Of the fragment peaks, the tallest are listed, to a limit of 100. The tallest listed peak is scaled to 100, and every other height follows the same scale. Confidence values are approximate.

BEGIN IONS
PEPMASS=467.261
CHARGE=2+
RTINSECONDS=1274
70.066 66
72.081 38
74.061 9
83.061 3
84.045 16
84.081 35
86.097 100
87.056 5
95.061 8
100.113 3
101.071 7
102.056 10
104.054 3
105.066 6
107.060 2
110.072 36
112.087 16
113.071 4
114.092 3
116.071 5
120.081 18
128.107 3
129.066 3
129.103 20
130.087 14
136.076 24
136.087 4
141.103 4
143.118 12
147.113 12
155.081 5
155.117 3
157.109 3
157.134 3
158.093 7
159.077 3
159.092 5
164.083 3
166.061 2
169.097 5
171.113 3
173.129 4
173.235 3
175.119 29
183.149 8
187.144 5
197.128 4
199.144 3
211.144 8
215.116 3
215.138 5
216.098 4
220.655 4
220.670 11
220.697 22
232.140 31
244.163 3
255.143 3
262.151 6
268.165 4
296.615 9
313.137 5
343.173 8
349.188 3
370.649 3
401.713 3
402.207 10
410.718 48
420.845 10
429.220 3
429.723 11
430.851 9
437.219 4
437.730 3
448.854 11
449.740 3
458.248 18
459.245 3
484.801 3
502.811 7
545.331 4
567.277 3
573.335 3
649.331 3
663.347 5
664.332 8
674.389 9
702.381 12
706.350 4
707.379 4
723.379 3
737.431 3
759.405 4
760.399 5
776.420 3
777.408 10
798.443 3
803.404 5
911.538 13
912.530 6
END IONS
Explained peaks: 175.119 y1 +R; 232.140 y2 +G; 723.379 y7; 410.718 y8^2+ +P; 211.144 b2 +LP; 268.165 b3 +G; 702.381 b7; 759.405 b8 +G; 157.109 y1-H2O; 158.093 y1-NH3; 215.116 y2-NH3; 649.331 y6-NH3; 706.350 y7-NH3; 803.404 y8-NH3; 401.713 y8-H2O^2+; 402.207 y8-NH3^2+; 183.149 a2; 674.389 a7; 143.118 internal-GI-CO; 155.081 internal-PG; 171.113 internal-GI; 70.066 imm. P; 72.081 imm. V; 86.097 imm. L/I; 112.087 imm. R-NH3
Best candidate: LPGIVAEGR and a sodium ion in place of a proton (+21.982 Da), position not fixed by the fragments
Conf.: good, 90%

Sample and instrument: The sample material stems from Plasmodium falciparum 3D7. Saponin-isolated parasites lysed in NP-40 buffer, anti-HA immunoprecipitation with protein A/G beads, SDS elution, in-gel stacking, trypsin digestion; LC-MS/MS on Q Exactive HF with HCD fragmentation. The sample: material: asexual blood-stage parasites (saponin-isolated); extract: anti-HA immunoprecipitate. The proteins underwent trypsin digestion. Tandem mass spectra were obtained on Q Exactive HF by means of HCD fragmentation.